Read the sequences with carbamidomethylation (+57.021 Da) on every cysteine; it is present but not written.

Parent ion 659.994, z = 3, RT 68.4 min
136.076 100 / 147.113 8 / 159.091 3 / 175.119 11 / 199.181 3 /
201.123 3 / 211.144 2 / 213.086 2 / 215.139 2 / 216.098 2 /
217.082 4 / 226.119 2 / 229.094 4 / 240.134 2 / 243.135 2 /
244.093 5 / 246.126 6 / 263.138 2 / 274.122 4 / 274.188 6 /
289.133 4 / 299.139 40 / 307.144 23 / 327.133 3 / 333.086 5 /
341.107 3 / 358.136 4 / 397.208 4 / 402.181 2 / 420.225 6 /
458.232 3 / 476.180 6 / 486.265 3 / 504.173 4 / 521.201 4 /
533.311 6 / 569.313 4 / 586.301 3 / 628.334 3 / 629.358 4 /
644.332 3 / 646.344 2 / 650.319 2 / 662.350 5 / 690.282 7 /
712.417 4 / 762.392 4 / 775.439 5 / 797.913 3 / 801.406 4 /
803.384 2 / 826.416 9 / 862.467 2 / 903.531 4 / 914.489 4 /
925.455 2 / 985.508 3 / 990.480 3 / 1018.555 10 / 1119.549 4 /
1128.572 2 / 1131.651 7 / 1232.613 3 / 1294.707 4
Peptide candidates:
1. YYGGNEYIDKIELLCK | confident
Modified residues: only the fixed ones | Molecular formula: C90H136N20O28S | Calculated monoisotopic mass: 1976.9554 Da | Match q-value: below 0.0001 | Species: Dreissena polymorpha | Precursor neutral mass: 1976.960 Da | Residues the ladder does not order: G4-E6
Assigned peaks: y1 at 147.113, y2 at 307.144, y3 at 420.225, y4 at 533.311, y5 at 662.350, y6 at 775.439, y7 at 903.531, y8 at 1018.555, y9 at 1131.651, y10 at 1294.707, y13²⁺ at 797.913, y14²⁺ at 826.416, b2 at 327.133, y2-H2O at 289.133, y5-H2O at 644.332, a2 at 299.139, int. IE-CO at 215.139, int. NE-CO at 216.098, int. GGN at 229.094, int. IE at 243.135, int. NE at 244.093, int. LC-CO at 246.126, int. LC at 274.122, int. GGNE at 358.136, immonium Y at 136.076

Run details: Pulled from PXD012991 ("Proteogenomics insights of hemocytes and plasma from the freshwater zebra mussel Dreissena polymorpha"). Origin (species): Dreissena polymorpha. The protease used was trypsin. Mass spectrometer used: Q Exactive.